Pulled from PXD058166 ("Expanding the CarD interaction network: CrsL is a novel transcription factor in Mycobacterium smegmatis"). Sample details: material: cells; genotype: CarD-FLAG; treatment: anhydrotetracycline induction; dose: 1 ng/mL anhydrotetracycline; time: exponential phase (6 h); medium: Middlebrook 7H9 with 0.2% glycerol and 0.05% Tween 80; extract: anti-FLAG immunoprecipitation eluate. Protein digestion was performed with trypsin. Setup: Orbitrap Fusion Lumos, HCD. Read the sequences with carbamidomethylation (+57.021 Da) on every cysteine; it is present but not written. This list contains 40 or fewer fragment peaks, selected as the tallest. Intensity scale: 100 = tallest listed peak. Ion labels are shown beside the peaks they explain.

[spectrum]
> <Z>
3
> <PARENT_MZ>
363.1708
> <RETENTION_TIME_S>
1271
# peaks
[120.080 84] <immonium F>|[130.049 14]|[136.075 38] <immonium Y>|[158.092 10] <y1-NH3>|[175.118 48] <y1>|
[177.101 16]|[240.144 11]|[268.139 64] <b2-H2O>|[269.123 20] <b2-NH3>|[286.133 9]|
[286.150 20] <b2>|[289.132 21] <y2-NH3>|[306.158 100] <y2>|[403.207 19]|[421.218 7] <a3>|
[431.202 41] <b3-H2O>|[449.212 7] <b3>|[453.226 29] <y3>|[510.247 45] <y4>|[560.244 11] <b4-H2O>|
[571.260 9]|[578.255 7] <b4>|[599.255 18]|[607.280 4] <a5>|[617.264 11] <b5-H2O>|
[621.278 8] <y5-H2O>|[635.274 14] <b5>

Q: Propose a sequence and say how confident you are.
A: ERYEGFMR (0.99)

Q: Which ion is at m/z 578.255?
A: That peak, m/z 578.255, is b4: the first 4 residues (ERYE), charge 1+.

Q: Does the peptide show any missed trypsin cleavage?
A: Yes: after R2 (1 in all).

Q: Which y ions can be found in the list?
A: y1, y2, y3 and y4.